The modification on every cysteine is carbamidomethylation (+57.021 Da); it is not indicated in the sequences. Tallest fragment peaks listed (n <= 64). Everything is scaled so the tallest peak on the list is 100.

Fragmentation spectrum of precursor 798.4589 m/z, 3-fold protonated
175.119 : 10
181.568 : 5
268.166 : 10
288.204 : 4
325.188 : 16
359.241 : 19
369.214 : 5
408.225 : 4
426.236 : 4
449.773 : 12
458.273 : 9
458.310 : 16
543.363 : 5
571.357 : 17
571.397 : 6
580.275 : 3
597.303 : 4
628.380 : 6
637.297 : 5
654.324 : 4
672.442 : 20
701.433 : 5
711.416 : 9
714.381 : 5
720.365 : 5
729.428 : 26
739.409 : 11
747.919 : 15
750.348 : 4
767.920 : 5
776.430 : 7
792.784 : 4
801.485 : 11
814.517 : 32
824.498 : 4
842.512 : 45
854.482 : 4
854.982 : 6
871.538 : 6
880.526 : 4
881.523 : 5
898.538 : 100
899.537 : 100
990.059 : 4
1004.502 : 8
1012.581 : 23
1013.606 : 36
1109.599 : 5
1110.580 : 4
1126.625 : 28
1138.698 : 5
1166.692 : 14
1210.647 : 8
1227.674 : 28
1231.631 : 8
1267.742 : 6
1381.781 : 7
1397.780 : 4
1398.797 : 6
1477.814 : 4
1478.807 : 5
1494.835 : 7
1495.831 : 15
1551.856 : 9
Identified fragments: 175.12: y1 +R | 288.20: y2 +L | 359.24: y3 +A | 458.31: y4 +V | 571.40: y5 +L | 672.44: y6 +T | 801.49: y7 +E | 898.54: y8 +P | 449.77: y8++ | 1012.58: y9 +N | 1126.63: y10 +N | 1227.67: y11 +T | 1397.78: y12 +K[+42.0106] | 1494.84: y13 +P | 747.92: y13++ | 1551.86: y14 +G | 776.43: y14++ | 458.27: b4 | 571.36: b5 +I | 628.38: b6 +G | 729.43: b7 +T | 842.51: b8 +I | 899.54: b9 +G | 1166.69: b11 +PK[+42.0106] | 1267.74: b12 +T | 1381.78: b13 +N | 1495.83: b14 +N | 880.53: y8-H2O | 1109.60: y10-NH3 | 1210.65: y11-NH3 | 767.92: y14-NH3++ | 711.42: b7-H2O | 824.50: b8-H2O | 881.52: b9-H2O | 1477.81: b14-H2O | 1478.81: b14-NH3 | 739.41: b14-H2O++ | 543.36: a5 | 701.43: a7 | 814.52: a8 | 871.54: a9 | 1138.70: a11 | 792.78: prec-NH3+++ | 268.17: internal PK[+42.0106] | 325.19: internal GPK[+42.0106] | 369.21: internal PK[+42.0106]T | 426.24: internal GPK[+42.0106]T | 597.30: internal PK[+42.0106]TNN
Likeliest peptide: RTSIIGTIGPK[+42.0106]TNNPETLVALR (confidence 99%)
Formula: C104H181N31O33
Monoisotopic mass: 2392.3438 Da
Precursor error: +4.6 ppm
Backbone bonds with an ion: 18 of 21
Protein match: Pyruvate kinase 1 (CDC19, P00549)
Observed mass: 2392.355 Da
Residues the ladder does not order: R1-I4

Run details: Species sampled: Saccharomyces cerevisiae. Experimental condition: material: cells; medium: medium lacking leucine and uracil. The digestion used trypsin. The peptide ions were fragmented by HCD; the mass spectrometer was Orbitrap Eclipse.